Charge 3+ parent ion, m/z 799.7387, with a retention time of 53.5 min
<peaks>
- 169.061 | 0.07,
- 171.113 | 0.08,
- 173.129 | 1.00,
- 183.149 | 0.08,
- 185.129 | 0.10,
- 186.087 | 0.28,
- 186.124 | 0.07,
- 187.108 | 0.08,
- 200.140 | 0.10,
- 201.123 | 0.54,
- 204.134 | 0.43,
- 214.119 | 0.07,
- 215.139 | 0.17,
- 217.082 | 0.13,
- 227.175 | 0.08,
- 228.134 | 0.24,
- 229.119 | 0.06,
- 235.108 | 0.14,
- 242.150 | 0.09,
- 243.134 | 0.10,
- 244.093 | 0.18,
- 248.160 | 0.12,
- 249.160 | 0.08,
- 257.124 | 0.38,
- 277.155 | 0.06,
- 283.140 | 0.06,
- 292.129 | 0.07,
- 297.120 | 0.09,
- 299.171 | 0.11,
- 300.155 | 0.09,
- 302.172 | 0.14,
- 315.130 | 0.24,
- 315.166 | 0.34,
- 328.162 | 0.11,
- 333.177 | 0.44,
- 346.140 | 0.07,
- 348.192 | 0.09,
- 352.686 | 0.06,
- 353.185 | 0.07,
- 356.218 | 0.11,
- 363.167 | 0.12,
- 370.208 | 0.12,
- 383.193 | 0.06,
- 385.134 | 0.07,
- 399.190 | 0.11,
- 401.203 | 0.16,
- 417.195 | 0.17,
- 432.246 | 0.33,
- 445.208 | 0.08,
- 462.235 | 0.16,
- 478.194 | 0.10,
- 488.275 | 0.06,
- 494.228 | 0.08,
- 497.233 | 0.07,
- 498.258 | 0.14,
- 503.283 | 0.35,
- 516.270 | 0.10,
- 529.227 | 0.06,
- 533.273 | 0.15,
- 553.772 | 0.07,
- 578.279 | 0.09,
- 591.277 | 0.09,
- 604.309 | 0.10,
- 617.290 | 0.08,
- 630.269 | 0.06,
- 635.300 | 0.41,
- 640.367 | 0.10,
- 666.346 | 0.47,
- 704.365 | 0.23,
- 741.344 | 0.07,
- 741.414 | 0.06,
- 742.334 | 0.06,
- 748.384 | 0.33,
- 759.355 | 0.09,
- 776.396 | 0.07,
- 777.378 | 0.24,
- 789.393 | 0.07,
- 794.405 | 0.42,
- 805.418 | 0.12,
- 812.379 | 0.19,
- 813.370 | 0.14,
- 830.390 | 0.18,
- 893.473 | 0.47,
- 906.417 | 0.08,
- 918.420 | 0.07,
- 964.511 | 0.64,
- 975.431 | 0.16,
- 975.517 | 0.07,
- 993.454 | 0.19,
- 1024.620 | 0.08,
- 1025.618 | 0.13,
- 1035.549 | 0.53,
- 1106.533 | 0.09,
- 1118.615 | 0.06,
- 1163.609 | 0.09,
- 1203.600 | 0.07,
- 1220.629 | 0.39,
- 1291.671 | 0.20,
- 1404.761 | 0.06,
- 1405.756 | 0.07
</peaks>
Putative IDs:
1. SLTDVNEAYLAGQAAVQYAVEGK: very high, 99%
Modifications: none
Elemental formula: C105H165N27O37
Error: +3.5 ppm
Share of listed intensity explained: 75%
Bond coverage: 19 of 22
Neutral mass: 2396.194 Da
Stretches of unproven order: S1-L2, N6-E7, G22-K23
Annotation:
171.11,internal-AV
173.13,a2
185.13,internal-LA
186.09,internal-GQ
186.12,y2-H2O
187.11,y2-NH3
200.14,internal-VQ-CO
201.12,b2
204.13,y2
214.12,internal-VN
215.14,internal-LT
217.08,internal-TD
228.13,internal-VQ
229.12,internal-VE
235.11,internal-AY
242.15,internal-LAG
244.09,internal-NE
249.16,internal-YL-CO
257.12,internal-AGQ
277.16,internal-YL
292.13,internal-QY
297.12,internal-NEA-H2O
299.17,internal-AVQ
300.16,internal-AVE
302.17,b3
315.13,internal-NEA
315.17,y3-H2O
328.16,internal-AGQA
333.18,y3
348.19,internal-AYL
363.17,internal-QYA
370.21,internal-LAGQ
399.19,b4-H2O
417.20,b4
432.25,y4
462.24,internal-AVQY
478.19,internal-NEAY
488.28,a5
498.26,b5-H2O
503.28,y5
516.27,b5
666.35,y6
741.34,b7-H2O
759.36,b7
776.40,y7-H2O
777.38,y7-NH3
794.41,y7
812.38,b8-H2O
813.37,b8-NH3
830.39,b8
893.47,y8
964.51,y9
993.45,b9
1035.55,y10
1106.53,b10
1163.61,y11
1203.60,y12-NH3
1220.63,y12
1291.67,y13
1404.76,y14
1405.76,y14 M+1

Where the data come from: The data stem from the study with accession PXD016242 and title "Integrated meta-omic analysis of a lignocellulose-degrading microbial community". Conditions of this sample: organism: SEM1b microbial consortium (Ruminiclostridium thermocellum, Coprothermobacter proteolyticus, Methanothermobacter thermautotrophicus and others); material: cells from culture; medium: spruce cellulose medium; time: 38 h. Protein digestion was performed with trypsin. These are HCD spectra acquired on Q Exactive.